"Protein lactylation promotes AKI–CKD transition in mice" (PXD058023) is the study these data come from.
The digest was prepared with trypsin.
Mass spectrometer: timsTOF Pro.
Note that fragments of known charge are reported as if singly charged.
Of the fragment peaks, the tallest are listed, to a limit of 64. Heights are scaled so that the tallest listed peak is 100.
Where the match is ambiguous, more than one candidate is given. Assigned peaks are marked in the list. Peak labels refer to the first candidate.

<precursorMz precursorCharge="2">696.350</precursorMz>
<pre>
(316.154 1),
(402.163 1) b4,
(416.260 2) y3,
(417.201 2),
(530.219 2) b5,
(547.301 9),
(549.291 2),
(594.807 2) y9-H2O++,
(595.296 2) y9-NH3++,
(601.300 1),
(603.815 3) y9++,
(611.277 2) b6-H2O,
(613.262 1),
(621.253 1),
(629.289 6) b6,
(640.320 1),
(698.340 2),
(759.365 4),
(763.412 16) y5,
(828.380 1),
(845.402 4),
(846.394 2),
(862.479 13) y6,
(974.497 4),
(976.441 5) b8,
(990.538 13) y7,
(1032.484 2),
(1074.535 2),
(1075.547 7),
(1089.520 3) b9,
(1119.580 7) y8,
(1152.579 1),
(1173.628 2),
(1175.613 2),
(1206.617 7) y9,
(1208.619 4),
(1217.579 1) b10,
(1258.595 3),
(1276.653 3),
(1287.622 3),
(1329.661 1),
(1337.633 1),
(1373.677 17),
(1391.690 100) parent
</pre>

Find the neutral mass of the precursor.
Take the m/z, subtract 1.00728, multiply what remains by 2, and you get 1390.685 Da.

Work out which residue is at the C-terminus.
That is arginine (R).

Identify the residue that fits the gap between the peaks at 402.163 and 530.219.
The observed gap, 128.056, agrees with the residue mass of glutamine (Q), 128.059.

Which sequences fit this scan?
NASEQVK(lac)M(ox)LQR
Reliability: strong, 90%
Lower-ranked matches: none

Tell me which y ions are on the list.
y3, y5, y6, y7, y8 and y9.

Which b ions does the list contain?
b4, b5, b6, b8, b9 and b10.